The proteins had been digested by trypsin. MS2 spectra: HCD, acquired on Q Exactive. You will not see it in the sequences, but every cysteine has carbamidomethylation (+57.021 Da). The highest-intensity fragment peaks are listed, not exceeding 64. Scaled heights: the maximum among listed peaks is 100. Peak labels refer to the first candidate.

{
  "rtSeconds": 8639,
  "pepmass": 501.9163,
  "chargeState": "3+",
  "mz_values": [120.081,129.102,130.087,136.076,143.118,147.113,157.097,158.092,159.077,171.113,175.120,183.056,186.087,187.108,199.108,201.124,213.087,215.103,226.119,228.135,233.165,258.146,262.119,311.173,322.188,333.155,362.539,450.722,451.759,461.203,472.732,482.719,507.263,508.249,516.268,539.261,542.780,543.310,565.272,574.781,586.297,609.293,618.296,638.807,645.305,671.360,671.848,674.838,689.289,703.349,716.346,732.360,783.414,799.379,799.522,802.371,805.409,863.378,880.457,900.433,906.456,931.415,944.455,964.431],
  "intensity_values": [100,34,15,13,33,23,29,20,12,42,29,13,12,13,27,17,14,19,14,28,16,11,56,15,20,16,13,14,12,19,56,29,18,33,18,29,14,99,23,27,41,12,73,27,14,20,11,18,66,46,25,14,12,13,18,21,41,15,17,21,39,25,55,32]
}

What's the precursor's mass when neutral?
1502.727 Da, the result of (m/z minus 1.00728) times 3.

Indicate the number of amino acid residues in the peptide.
Residue count: 13.

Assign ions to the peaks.
- y1+, 147.113
- y7+, 944.455
- y7++, 472.732
- y8++, 508.249
- y9++, 565.272
- y10++, 638.807
- b3+, 228.135
- y1-H2O+, 129.102
- y1-NH3+, 130.087
- y7-CH4SO+, 880.457
- internal FNA, 333.155
- immonium F, 120.081
- immonium Y, 136.076

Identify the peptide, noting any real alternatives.
GGLFNAPDFYM(ox)KK (99%)